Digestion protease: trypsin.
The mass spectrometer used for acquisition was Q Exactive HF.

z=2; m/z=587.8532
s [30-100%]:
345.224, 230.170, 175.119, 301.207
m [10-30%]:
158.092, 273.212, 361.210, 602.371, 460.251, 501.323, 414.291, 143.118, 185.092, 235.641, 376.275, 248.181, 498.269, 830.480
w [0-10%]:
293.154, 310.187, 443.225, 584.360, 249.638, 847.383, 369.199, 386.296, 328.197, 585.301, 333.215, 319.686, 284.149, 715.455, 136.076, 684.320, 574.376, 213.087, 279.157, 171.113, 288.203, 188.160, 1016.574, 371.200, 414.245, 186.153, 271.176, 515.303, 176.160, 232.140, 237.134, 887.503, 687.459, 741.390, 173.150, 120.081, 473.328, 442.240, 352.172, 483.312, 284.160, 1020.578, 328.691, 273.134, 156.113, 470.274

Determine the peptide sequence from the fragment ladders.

Since the precursor at m/z 587.8532 has charge 2+, its neutral mass is 1173.692 Da.

Beginning at water plus a proton (19.018), read the y ions from the C-terminus:
y1 175.119: +156.101 = R
y2 288.203: +113.084 = L/I
y3 345.224: +57.021 = G
y4 460.251: +115.027 = perhaps D
From the end of the y ladder to the whole peptide (MH+): 714.45 = an unresolved gap

Take a proton (1.007) as the start and read the b series from the N-terminus:
b1 301.207: +300.200 = A with the terminal +229.16
b2 414.291: +113.084 = L/I
b3 501.323: +87.032 = S
b4 602.371: +101.048 = T
b5 715.455: +113.084 = L/I
b6 830.480: +115.025 = perhaps D
b7 887.503: +57.023 = G
Mass difference, last b ion to MH+ minus H2O: 269.19 = a gap that could be L/I + R

From these steps alone: [TMT6plex]-ALSTL<gap 115.025>GLR. L stands for leucine or isoleucine, which have the same mass.

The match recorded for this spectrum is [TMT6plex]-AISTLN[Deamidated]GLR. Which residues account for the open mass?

Gap 115.025 -> N[Deamidated] (115.027)
Total: 1173.692 Da calculated, 1173.692 Da from the precursor.

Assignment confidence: 99%
Annotation: 345.224 -> y3, 230.170 -> tag ion, 175.119 -> y1, 301.207 -> b1, 158.092 -> y1-NH3, 273.212 -> a1, 602.371 -> b4, 460.251 -> y4, 501.323 -> b3, 414.291 -> b2, 143.118 -> internal GL-CO, 830.480 -> b6, 443.225 -> y4-NH3, 584.360 -> b4-H2O, 386.296 -> a2, 328.197 -> y3-NH3, 715.455 -> b5, 574.376 -> a4, 171.113 -> internal GL, 288.203 -> y2, 271.176 -> y2-NH3, 887.503 -> b7, 687.459 -> a5, 473.328 -> a3, 442.240 -> y4-H2O, 483.312 -> b3-H2O, 328.691 -> y6-H2O^2+